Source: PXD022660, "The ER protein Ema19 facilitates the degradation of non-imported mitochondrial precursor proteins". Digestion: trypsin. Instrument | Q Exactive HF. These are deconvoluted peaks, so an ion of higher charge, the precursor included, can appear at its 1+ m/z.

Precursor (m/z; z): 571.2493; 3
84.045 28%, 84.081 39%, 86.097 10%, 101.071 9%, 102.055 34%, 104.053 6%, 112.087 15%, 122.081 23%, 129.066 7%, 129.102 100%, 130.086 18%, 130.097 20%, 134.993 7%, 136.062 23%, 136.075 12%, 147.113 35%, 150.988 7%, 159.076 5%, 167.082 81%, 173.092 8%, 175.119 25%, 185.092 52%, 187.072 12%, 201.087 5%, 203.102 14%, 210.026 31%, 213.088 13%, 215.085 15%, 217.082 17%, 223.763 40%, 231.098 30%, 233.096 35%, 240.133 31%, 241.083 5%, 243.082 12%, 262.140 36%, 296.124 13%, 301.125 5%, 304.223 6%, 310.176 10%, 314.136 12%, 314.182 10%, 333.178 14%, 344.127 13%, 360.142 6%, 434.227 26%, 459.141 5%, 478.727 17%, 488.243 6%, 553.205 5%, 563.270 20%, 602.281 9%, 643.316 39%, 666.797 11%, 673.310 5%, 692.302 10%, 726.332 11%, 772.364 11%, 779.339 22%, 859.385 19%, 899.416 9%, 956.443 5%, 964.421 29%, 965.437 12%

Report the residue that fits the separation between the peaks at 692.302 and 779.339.
Measured gap 87.037 versus residue mass 87.032: a match to serine (S).

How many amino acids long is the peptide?
Residue count: 15.

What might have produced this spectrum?
EMTEEKGQSEETADK
Confidence: 99%

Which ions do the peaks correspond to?
- 147.11: y1
- 262.14: y2
- 333.18: y3
- 434.23: y4
- 563.27: y5
- 692.30: y6
- 779.34: y7
- 964.42: y9
- 726.33: y13^2+
- 129.10: y1-H2O
- 130.09: y1-NH3
- 602.28: y11-H2O^2+
- 666.80: y12-H2O^2+
- 243.08: b2-H2O
- 344.13: b3-H2O
- 102.06: a1
- 233.10: a2
- 314.18: KGQ internal
- 360.14: TEE internal
- 84.05: immonium E-H2O
- 84.08: immonium K-NH3
- 101.07: immonium Q
- 104.05: immonium M

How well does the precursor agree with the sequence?
The computed m/z is 571.2491; the error is therefore +0.4 ppm.

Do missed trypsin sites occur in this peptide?
The enzyme failed to cut after K6, giving a count of 1.

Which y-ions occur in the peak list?
y1, y2, y3, y4, y5, y6, y7, y9 and y13.